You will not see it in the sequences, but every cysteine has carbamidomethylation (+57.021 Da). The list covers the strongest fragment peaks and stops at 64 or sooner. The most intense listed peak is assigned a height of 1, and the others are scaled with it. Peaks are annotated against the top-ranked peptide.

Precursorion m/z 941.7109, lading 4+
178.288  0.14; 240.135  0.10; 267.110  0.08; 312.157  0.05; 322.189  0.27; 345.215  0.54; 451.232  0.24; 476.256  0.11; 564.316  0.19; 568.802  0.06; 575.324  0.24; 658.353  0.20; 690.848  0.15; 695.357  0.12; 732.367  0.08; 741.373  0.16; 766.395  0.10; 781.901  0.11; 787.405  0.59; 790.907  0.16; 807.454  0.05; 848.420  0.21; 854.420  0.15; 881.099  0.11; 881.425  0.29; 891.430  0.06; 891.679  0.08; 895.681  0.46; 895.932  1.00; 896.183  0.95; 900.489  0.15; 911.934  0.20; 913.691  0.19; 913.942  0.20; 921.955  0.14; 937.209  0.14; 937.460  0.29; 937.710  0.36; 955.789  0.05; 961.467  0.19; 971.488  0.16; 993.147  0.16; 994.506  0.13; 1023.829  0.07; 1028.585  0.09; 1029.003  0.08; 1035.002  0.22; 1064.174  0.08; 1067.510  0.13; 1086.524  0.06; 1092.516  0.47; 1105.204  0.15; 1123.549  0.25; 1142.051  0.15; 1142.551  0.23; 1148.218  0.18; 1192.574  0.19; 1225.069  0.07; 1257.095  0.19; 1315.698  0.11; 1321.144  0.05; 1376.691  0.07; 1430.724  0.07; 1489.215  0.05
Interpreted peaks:
y31^4 M+1: 895.932
y31^4 M+2: 896.183
y7: 787.405
y3: 345.215
y19^2: 1092.516
y31^4: 895.681
prec-NH3^4 M+1: 937.710
prec-NH3^4: 937.460
b8: 881.425
b3: 322.189
b10: 1123.549
b4: 451.232
y5: 575.324
y20^2 M+1: 1142.551
y18^2: 1035.002
b15^2: 848.420
y12^2: 658.353
y16^2: 911.934
b5: 564.316
y22^2: 1257.095
y21^2: 1192.574
y17^2: 961.467
y30^3: 1148.218
b14^2: 790.907
b26^3: 993.147
b13^2: 741.373
b17^2: 971.488
b12^2: 690.848
y29^3: 1105.204
y15^2: 854.420
y20^2: 1142.051
y8: 900.489
b16^2: 921.955
prec-H2O^4: 937.209
y28^3: 1067.510
b9: 994.506
b6: 695.357
y23^3: 881.099
b14-H2O^2: 781.901
y12: 1315.698
y4: 476.256
b7: 766.395
y9: 1028.585
int HE: 267.110
b13-H2O^2: 732.367
b18^2: 1029.003
y27^3: 1023.829
y13: 1430.724
b21^2: 1225.069
b26^2: 1489.215
int PDV: 312.157
y23^2: 1321.144
Proposed sequence: IAHELMADLEKETVDFVDNYDGTEKIPDVMPTK (99%)
Elemental formula: C165H259N39O57S2 | Calculated mass: 3762.8008 Da | Explained intensity: 91% | Taxon: Escherichia coli | Neutral mass: 3762.814 Da | Stretches of unproven order: I1-A2, N19-Y20, G22-E24, P27-D28, P31-K33

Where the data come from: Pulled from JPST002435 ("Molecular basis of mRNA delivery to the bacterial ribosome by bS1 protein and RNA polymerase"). Species of origin: Escherichia coli. Conditions of this sample: fraction: peptide SEC fraction 5. The sample was digested using trypsin. Spectra were recorded on Orbitrap Fusion Lumos using HCD fragmentation.